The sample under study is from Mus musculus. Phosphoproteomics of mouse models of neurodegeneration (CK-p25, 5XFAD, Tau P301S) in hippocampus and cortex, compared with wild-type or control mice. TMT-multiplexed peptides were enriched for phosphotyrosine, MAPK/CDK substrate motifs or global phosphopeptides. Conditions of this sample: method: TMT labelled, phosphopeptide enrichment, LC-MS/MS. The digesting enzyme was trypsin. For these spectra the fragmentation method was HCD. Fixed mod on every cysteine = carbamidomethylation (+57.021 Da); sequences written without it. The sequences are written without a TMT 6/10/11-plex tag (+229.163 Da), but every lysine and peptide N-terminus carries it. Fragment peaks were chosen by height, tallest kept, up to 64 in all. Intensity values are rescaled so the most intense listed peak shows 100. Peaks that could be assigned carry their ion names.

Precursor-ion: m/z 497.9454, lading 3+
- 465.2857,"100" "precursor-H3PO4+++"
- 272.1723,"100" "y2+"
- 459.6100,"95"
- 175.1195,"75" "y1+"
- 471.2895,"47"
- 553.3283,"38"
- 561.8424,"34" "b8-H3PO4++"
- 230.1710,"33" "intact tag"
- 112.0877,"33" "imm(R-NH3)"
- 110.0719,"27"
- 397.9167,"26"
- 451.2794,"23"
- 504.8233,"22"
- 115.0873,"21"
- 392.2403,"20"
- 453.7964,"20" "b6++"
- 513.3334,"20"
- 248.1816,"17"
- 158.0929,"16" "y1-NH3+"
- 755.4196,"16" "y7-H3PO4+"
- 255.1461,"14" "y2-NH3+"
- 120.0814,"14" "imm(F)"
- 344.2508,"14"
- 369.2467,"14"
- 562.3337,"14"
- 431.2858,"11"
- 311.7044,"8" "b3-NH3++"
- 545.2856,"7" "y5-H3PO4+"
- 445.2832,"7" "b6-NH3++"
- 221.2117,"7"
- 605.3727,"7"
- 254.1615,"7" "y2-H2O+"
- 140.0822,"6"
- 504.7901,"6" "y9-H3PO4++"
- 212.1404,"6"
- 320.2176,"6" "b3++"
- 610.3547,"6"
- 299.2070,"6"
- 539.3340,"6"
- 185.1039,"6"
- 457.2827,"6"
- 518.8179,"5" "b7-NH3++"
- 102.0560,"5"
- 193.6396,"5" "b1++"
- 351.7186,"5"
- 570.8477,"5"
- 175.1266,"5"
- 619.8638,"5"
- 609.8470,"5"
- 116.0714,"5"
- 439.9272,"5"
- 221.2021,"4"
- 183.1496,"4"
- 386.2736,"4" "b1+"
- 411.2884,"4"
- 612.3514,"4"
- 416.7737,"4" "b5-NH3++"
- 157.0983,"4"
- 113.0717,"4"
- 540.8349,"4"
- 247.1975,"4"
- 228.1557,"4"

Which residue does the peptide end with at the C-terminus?
Arginine, i.e. R.

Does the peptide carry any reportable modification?
Yes, record phosphorylation on S8.

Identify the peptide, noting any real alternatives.
RPRPLGFS(+79.97)PR, 99%

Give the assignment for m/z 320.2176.
m/z: 320.2176 | Ion: b3++ | Description: the first 3 residues (RPR), charge 2+

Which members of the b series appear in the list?
b1, b3 and b6.